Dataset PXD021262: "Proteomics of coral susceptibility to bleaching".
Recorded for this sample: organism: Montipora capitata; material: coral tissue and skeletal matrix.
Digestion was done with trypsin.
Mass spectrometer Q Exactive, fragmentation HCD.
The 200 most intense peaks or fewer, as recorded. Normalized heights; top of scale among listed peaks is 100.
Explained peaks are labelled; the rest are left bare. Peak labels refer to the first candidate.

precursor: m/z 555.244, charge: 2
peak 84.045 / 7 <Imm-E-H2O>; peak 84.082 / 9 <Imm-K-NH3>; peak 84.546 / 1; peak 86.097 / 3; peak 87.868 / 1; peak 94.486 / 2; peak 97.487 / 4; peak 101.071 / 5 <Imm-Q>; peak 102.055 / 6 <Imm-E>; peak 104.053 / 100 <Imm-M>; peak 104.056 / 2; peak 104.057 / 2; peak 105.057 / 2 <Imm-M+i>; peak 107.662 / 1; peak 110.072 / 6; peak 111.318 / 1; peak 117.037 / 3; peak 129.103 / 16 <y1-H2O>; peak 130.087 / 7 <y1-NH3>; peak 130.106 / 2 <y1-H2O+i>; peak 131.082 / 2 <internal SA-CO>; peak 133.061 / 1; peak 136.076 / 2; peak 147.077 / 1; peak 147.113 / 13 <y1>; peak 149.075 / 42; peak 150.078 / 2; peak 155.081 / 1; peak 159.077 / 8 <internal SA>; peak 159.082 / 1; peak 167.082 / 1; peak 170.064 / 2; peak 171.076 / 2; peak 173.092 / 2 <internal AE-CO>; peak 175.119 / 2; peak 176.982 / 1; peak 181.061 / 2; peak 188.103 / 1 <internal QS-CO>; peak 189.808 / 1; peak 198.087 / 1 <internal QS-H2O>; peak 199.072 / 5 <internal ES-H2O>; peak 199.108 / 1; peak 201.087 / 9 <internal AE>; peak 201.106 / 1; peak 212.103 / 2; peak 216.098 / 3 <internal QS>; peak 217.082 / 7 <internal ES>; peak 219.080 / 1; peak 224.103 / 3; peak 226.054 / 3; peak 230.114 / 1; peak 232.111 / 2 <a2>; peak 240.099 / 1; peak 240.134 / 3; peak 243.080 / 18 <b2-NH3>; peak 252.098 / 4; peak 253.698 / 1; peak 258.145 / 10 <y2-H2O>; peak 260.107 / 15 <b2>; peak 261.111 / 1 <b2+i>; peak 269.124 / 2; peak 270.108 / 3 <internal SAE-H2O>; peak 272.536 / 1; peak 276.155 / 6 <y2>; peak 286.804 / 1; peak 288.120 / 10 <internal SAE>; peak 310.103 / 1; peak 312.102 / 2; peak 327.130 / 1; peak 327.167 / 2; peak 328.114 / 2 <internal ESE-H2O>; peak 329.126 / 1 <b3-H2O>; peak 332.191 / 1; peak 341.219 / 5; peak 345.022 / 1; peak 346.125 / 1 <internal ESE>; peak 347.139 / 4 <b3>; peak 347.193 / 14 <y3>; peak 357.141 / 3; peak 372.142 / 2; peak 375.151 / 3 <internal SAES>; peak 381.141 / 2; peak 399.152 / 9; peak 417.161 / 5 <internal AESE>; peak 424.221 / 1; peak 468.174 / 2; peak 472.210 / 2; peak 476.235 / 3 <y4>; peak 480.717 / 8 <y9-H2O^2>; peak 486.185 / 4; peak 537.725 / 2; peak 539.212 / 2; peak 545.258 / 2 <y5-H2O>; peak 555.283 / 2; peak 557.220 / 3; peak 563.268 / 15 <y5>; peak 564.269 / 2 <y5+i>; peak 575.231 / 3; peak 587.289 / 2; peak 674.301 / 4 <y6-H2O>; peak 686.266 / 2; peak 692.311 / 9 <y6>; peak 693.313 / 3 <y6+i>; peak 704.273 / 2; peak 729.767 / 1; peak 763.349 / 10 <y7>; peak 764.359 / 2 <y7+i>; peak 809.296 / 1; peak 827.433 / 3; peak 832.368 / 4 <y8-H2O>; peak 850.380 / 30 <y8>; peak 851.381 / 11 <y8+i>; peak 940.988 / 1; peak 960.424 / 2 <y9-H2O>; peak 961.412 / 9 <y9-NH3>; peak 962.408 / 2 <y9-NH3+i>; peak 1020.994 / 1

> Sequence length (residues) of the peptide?
10 residues.

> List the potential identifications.
* MQSAESEAEK | 0.99

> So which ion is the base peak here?
The ion Imm-M gives the peak at m/z 104.053; it corresponds to the immonium ion of methionine.

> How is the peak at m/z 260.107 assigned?
The ion b2 gives the peak at m/z 260.107; it corresponds to the first 2 residues (MQ), charge 1+.

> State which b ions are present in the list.
b2 and b3.

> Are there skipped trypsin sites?
Missed cleavages: none.